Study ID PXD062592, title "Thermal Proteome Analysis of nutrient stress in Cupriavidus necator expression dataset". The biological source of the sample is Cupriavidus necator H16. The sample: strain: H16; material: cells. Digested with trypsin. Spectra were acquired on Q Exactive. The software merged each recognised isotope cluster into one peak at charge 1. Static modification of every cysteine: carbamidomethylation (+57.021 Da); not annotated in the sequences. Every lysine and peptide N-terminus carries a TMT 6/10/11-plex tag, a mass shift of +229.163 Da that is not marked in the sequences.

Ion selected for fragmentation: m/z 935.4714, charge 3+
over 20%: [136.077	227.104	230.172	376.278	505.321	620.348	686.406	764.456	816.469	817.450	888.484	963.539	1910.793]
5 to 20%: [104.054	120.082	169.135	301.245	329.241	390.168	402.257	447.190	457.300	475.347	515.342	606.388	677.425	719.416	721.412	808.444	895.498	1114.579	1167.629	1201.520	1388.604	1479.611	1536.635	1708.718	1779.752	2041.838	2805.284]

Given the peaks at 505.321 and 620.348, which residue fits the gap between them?
The residue mass of aspartate (D) is 115.027, which matches the gap of 115.027.

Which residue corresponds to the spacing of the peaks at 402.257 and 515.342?
The gap comes to 113.085. The residue that fits is leucine or isoleucine (L/I), residue mass 113.084.

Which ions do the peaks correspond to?
376.278: y1, 505.321: y2, 620.348: y3, 719.416: y4, 816.469: y5, 963.539: y6, 1167.629: y8, 402.257: b2, 515.342: b3, 686.406: b5, 817.450: b6, 888.484: b7, 1114.579: b9, 227.104: internal PE, 390.168: internal PEY, 447.190: internal PEYG, 104.054: immonium M, 120.082: immonium F, 136.077: immonium Y, 230.172: whole tag

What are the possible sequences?
ATIGNMAPEYGATMGFFPVDEK
Estimated probability: 99%